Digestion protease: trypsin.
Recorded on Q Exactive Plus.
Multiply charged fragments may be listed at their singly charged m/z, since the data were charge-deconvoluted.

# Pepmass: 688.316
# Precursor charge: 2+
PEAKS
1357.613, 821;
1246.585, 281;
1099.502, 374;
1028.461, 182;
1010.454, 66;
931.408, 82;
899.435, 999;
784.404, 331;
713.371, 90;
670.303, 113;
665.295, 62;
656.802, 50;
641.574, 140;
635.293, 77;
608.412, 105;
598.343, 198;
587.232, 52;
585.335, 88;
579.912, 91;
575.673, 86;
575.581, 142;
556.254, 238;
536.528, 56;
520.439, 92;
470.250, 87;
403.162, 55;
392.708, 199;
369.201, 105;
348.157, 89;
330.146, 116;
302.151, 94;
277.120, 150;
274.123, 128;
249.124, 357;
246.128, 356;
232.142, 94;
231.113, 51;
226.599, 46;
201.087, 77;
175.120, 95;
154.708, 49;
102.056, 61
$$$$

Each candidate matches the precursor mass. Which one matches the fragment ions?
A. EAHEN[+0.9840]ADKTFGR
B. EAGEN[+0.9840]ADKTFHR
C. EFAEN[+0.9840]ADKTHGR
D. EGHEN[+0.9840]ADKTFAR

Best fit: C
b and y ions matched in the spectrum: 4 for A, 3 for B, 12 for C and 3 for D.

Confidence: 0.99
Fragment matches:
899.435	y8
249.124	a2
784.404	y7
1246.585	y11
392.708	y7^2+
598.343	y5
277.120	b2
330.146	b3-18
369.201	y3
175.120	y1
232.142	y2
713.371	y6
348.157	b3
470.250	y4
201.087	int AE
102.056	a1